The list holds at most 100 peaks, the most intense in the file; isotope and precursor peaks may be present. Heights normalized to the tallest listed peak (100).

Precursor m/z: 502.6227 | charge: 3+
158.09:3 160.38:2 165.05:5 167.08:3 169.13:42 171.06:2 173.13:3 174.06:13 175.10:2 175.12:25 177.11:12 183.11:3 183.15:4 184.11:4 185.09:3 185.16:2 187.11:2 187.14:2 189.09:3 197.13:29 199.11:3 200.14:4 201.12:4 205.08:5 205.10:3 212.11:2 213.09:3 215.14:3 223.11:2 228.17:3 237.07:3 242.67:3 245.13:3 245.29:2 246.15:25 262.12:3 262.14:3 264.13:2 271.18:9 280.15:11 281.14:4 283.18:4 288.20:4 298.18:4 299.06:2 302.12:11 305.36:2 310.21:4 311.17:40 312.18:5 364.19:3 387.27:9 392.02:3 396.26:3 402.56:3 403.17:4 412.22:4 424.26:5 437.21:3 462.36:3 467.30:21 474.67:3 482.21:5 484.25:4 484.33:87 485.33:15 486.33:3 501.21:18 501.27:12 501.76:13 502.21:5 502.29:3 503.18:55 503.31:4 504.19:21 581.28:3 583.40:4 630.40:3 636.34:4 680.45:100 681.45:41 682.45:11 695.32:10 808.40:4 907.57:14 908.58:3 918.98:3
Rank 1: [Acetyl]-MQTPVNIPVPVLR, probability 99%
Mods: acetylation on the N-terminus; Elemental formula: C68H116N18O18S; Explained intensity: 63%; Protein's organism: Homo sapiens; Neutral mass: 1504.846 Da
Matched peaks: y1-NH3 at 158.09, internal PV-CO at 169.13, b1 at 174.06, y1 at 175.12, internal PV at 197.13, internal TP at 199.11, y4(2+) at 242.67, y2-NH3 at 271.18, y2 at 288.20, internal TPV at 298.18, b2 at 302.12, internal IPV at 310.21, internal PVN at 311.17, internal PVN+i at 312.18, y3 at 387.27, b3 at 403.17, internal TPVN at 412.22, internal PVNI at 424.26, y4-NH3 at 467.30, b4-H2O at 482.21, y4 at 484.33, y4+i at 485.33, b5-H2O at 581.28, y5 at 583.40, y6 at 680.45, y6+i at 681.45, y6+2i at 682.45, b6-H2O at 695.32, b7-H2O at 808.40, y8 at 907.57, y8+i at 908.58

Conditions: The sample analysed here came from Homo sapiens. Sample details: extract: multiplexed inhibitor bead enrichment, on-bead trypsin digestion; method: Q Exactive LC-MS/MS. The proteins underwent trypsin digestion. Peptide fragmentation: HCD.